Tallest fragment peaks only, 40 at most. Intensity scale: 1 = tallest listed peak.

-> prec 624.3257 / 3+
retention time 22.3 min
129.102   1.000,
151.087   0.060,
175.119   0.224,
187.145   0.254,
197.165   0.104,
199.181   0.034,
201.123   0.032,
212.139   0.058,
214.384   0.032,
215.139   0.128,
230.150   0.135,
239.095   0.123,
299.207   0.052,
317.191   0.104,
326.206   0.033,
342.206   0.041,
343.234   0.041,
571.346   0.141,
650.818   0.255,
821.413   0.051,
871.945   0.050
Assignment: KTLIDPNATDEAREAAR, 0.90
Modified residues: none
Molecular formula: C77H131N25O29
Theoretical neutral mass: 1869.9545 Da
Error: +0.4 ppm
Share of listed intensity explained: 38%
Cleavages seen: 6 of 16
Precursor neutral mass: 1869.955 Da
Order not fixed by the main ion series: I4-D5, P6-E14
Peak annotations: 650.82 is y12++, 175.12 is y1, 571.35 is b5, 230.15 is b2, 317.19 is y3, 212.14 is b2-H2O, 821.41 is y15++, 871.95 is y16++, 343.23 is b3, 342.21 is LID internal, 326.21 is b3-NH3

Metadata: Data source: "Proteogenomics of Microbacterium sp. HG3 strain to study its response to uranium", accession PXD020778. Sampled organism(s): Microbacterium sp. Sample conditions: strain: HG3. Proteolytic enzyme: trypsin. Instrument: Q Exactive HF.